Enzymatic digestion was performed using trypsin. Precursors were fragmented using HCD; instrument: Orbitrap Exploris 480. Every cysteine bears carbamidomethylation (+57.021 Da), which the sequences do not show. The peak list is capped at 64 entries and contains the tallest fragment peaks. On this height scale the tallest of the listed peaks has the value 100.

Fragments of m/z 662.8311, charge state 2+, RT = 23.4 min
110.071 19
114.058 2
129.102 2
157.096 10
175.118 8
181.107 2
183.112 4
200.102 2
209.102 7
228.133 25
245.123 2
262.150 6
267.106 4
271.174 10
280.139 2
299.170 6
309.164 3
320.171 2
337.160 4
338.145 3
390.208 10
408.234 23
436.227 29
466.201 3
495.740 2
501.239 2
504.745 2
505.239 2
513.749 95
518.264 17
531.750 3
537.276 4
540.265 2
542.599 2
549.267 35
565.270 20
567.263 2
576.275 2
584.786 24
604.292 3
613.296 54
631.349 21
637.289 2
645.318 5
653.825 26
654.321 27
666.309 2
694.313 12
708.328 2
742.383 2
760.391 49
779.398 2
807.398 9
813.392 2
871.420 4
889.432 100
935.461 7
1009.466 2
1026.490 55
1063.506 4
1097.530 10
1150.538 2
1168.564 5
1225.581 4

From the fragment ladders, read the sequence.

A precursor at m/z 662.8311 with charge 2+ means a neutral mass of 1323.648 Da.

The y series goes from the C-terminus, and its starting value is water plus a proton (19.018):
y1 175.118: +156.100 = R
y2 262.150: +87.032 = S
y3 390.208: +128.058 = Q
y4 518.264: +128.056 = Q
y5 631.349: +113.085 = L/I
y6 760.391: +129.042 = E
y7 889.432: +129.041 = E
y8 1026.490: +137.058 = H
y9 1097.530: +71.040 = A
y10 1168.564: +71.034 = A
y11 1225.581: +57.017 = G
Delta mass, final y ion to intact peptide (MH+): 99.07 = V

b ions in order from the N-terminus, measured from a proton (1.007):
b 157.096: +156.089 = possibly R, or G + V (order not shown)
b 228.133: +71.037 = A
b 299.170: +71.037 = A
b 436.227: +137.057 = H
b 565.270: +129.043 = E
b 694.313: +129.043 = E
b 807.398: +113.085 = L/I
b 935.461: +128.063 = Q
b 1063.506: +128.045 = Q
b 1150.538: +87.032 = S
How far from the last b ion to MH+ minus water? 156.11 = R

matched_peptide = VGAAHEELQQSR; calculated_mass = 1323.653 Da. The ladders do not distinguish L from I.

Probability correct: 99%
Interpreted peaks:
H immonium	110.07
a2	129.10
b2	157.10
y1	175.12
AH-CO internal	181.11
GAA internal	200.10
AH internal	209.10
b3	228.13
y2-NH3	245.12
y2	262.15
HE internal	267.11
a4	271.17
AAH internal	280.14
b4	299.17
GAAH internal	337.16
AHE internal	338.15
y3	390.21
a5	408.23
b5	436.23
y4-NH3	501.24
y8-H2O++	504.75
y8-NH3++	505.24
y8++	513.75
y4	518.26
a6	537.28
y9-H2O++	540.27
y9++	549.27
b6	565.27
b11-NH3++	567.26
y10-NH3++	576.28
y10++	584.79
y11-H2O++	604.29
y11++	613.30
y5	631.35
parent-H2O++	653.83
parent-NH3++	654.32
b7	694.31
y6-H2O	742.38
y6	760.39
a8	779.40
b8	807.40
y7-H2O	871.42
y7	889.43
b9	935.46
y8-NH3	1009.47
y8	1026.49
b10	1063.51
y9	1097.53
b11	1150.54
y10	1168.56
y11	1225.58